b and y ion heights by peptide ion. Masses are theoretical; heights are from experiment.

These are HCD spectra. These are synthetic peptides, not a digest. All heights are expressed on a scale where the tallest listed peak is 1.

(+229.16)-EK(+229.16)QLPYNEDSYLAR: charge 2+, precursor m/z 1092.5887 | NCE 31
175.119 : 0.37 [y1]
359.213 : 0.11 [b1]
522.303 : 0.05 [y4]
609.336 : 1.00 [y5]
716.471 : 0.17 [b2]
724.362 : 0.13 [y6]
788.425 : 0.13 [b9++]
844.529 : 0.28 [b3]
913.486 : 0.47 [y13++]
957.613 : 0.50 [b4]
967.448 : 0.08 [y8]
970.014 : 0.17 [b12++]
1005.533 : 0.16 [b13++]
1217.729 : 0.05 [b6]
1227.564 : 0.54 [y10]
1331.772 : 0.06 [b7]
1340.648 : 0.13 [y11]
1460.815 : 0.09 [b8]
1468.707 : 0.11 [y12]
1575.842 : 0.32 [b9]
1825.937 : 0.09 [b11]

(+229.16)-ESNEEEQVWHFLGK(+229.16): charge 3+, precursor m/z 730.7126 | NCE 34
359.213 : 0.07 [b1]
376.276 : 0.28 [y1]
415.758 : 0.43 [y5++]
433.297 : 0.65 [y2]
446.245 : 0.02 [b2]
508.798 : 0.16 [y6++]
546.381 : 0.81 [y3]
558.332 : 0.02 [y7++]
560.288 : 0.05 [b3]
622.361 : 0.03 [y8++]
693.450 : 1.00 [y4]
749.344 : 0.34 [b10++]
818.373 : 0.25 [b5]
822.878 : 0.16 [b11++]
830.509 : 0.50 [y5]
879.420 : 0.11 [b12++]
907.931 : 0.04 [b13++]
916.462 : 0.02 [y13++]
947.416 : 0.22 [b6]
1016.588 : 0.23 [y6]
1075.474 : 0.43 [b7]
1115.656 : 0.02 [y7]
1174.542 : 0.47 [b8]
1360.622 : 0.21 [b9]

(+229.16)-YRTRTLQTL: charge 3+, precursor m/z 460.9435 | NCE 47
132.102 : 0.92 [y1]
233.150 : 0.34 [y2]
275.171 : 0.31 [b2++]
325.695 : 0.11 [b3++]
393.234 : 0.44 [b1]
403.745 : 0.19 [b4++]
454.269 : 0.21 [b5++]
494.799 : 0.03 [y8++]
510.811 : 1.00 [b6++]
549.335 : 0.06 [b2]
574.841 : 0.05 [b7++]
575.340 : 0.08 [y5]
650.382 : 0.19 [b3]
832.489 : 0.03 [y7]

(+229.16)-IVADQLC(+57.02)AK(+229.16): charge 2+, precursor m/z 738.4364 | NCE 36
343.254 : 1.00 [b1]
376.276 : 0.43 [y1]
442.323 : 0.58 [b2]
447.313 : 0.32 [y2]
482.260 : 0.01 [y6++]
513.360 : 0.22 [b3]
607.344 : 0.57 [y3]
628.387 : 0.93 [b4]
720.428 : 0.27 [y4]
756.445 : 0.40 [b5]
848.486 : 0.50 [y5]
869.529 : 0.24 [b6]
963.513 : 0.27 [y6]
1029.560 : 0.19 [b7]
1034.550 : 0.44 [y7]
1100.597 : 0.11 [b8]
1133.619 : 0.50 [y8]

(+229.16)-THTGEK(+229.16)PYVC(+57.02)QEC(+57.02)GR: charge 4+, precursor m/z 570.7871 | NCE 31
175.119 : 0.19 [y1]
232.140 : 0.11 [y2]
234.642 : 0.13 [b2++]
285.166 : 0.15 [b3++]
313.677 : 0.11 [b4++]
331.218 : 0.06 [b1]
371.554 : 0.66 [b6+++]
378.198 : 0.23 [b5++]
392.171 : 0.34 [y3]
403.905 : 0.25 [b7+++]
405.155 : 0.23 [y6++]
454.689 : 0.06 [y7++]
458.259 : 0.66 [b8+++]
468.277 : 0.26 [b2]
491.282 : 0.34 [b9+++]
521.214 : 0.42 [y4]
544.625 : 0.15 [b10+++]
556.827 : 1.00 [b6++]
584.747 : 0.21 [y9++]
630.326 : 0.08 [b12+++]
649.272 : 0.51 [y5]
686.885 : 0.40 [b8++]
736.419 : 0.42 [b9++]
755.389 : 0.15 [b5]
763.376 : 0.13 [y10++]
809.303 : 0.87 [y6]
856.408 : 0.15 [y12++]
908.371 : 0.32 [y7]
1071.435 : 0.08 [y8]
1168.487 : 0.19 [y9]

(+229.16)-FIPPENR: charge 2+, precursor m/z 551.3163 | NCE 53
175.119 : 0.48 [y1]
289.162 : 0.27 [y2]
377.239 : 1.00 [b1]
490.323 : 0.47 [b2]
515.257 : 0.09 [y4]
612.310 : 0.09 [y5]
725.394 : 0.01 [y6]

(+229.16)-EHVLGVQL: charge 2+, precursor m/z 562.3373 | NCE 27
132.102 : 0.02 [y1]
260.160 : 0.38 [y2]
354.716 : 0.10 [b4++]
359.229 : 0.04 [y3]
383.226 : 0.68 [b5++]
416.250 : 0.04 [y4]
432.761 : 0.47 [b6++]
496.272 : 0.15 [b2]
496.790 : 1.00 [b7++]
529.334 : 0.05 [y5]
595.340 : 0.25 [b3]
708.424 : 0.26 [b4]
765.446 : 0.20 [b5]
864.514 : 0.53 [b6]
992.573 : 0.01 [b7]

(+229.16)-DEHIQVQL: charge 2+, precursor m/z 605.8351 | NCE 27
260.160 : 0.18 [y2]
345.197 : 0.03 [b1]
359.229 : 0.09 [y3]
362.695 : 0.07 [b4++]
426.724 : 1.00 [b5++]
474.240 : 0.03 [b2]
476.258 : 0.73 [b6++]
487.287 : 0.04 [y4]
540.288 : 0.70 [b7++]
611.299 : 0.17 [b3]
724.383 : 0.16 [b4]
852.441 : 0.14 [b5]
951.510 : 0.12 [b6]

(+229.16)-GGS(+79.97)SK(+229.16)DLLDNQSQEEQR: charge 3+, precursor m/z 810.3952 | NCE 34
175.119 : 0.76 [y1]
287.192 : 0.13 [b1]
303.178 : 1.00 [y2]
344.213 : 0.11 [b2]
432.220 : 0.29 [y3]
511.211 : 0.06 [b3]
535.768 : 0.69 [b6++]
561.263 : 0.08 [y4]
592.310 : 0.20 [b7++]
648.852 : 0.24 [b8++]
689.321 : 0.10 [y5]
706.365 : 0.52 [b9++]
776.353 : 0.33 [y6]
916.471 : 0.08 [y13++]
959.987 : 0.35 [y14++]
1018.455 : 0.88 [y8]
1133.482 : 0.26 [y9]
1246.566 : 0.16 [y10]
1359.650 : 0.22 [y11]

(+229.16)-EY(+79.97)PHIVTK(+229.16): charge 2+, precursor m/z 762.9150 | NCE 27
359.213 : 0.46 [b1]
376.276 : 0.87 [y1]
477.323 : 0.96 [y2]
576.392 : 0.90 [y3]
583.812 : 0.22 [y7++]
602.242 : 1.00 [b2]
689.476 : 0.25 [y4]
826.535 : 0.09 [y5]
836.354 : 0.26 [b4]
923.588 : 0.67 [y6]
949.438 : 0.46 [b5]
1048.507 : 0.39 [b6]
1149.554 : 0.08 [b7]
1166.617 : 0.14 [y7]

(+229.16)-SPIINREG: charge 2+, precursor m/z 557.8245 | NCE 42
317.202 : 0.71 [b1]
361.183 : 0.12 [y3]
414.255 : 0.05 [b2]
455.787 : 0.18 [b6++]
475.226 : 0.10 [y4]
527.339 : 1.00 [b3]
588.310 : 0.16 [y5]
640.423 : 0.33 [b4]
701.394 : 0.11 [y6]
754.466 : 0.12 [b5]
798.447 : 0.69 [y7]